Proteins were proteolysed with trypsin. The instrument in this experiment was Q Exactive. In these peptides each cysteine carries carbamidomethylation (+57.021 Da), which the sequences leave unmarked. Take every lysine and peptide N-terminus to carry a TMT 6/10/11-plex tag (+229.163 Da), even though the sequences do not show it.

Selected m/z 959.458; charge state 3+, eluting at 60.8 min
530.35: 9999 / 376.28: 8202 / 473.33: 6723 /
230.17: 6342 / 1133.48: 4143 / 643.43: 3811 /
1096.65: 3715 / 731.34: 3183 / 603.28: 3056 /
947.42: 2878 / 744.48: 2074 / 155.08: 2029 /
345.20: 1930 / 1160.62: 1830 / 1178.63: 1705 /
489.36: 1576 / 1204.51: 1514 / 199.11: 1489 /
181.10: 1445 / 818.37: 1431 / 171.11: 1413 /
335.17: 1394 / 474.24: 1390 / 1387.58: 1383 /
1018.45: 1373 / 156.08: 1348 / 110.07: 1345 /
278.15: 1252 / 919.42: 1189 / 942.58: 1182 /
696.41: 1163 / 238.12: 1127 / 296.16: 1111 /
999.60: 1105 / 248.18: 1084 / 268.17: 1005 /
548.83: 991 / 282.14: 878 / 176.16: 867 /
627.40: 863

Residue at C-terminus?
K = lysine.

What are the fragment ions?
[(376.28, "y1"), (473.33, "y2"), (530.35, "y3"), (643.43, "y4"), (744.48, "y5"), (942.58, "y7"), (999.60, "y8"), (1096.65, "y9"), (548.83, "y9^2"), (696.41, "y12^2"), (345.20, "b1"), (474.24, "b2"), (603.28, "b3"), (731.34, "b4"), (818.37, "b5"), (947.42, "b6"), (1018.45, "b7"), (1133.48, "b8"), (1204.51, "b9"), (1387.58, "b12-H3PO4"), (919.42, "a6"), (155.08, "internal GP"), (171.11, "internal LG"), (181.10, "internal PT-H2O"), (199.11, "internal PT"), (268.17, "internal LGP"), (278.15, "internal PPT-H2O"), (296.16, "internal PPT"), (230.17, "whole tag")]

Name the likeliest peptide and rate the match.
DEEQSEADAGS(ph)GPPTPGPTTLGPK
Reliability: 85%
Also possible: DEEQSEADAGSGPPT(ph)PGPTTLGPK (prob. 15%)
Too few site-determining ions to place the modification firmly.

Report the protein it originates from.
Helicase SRCAP (SRCAP, Q6ZRS2), residues 558 to 581.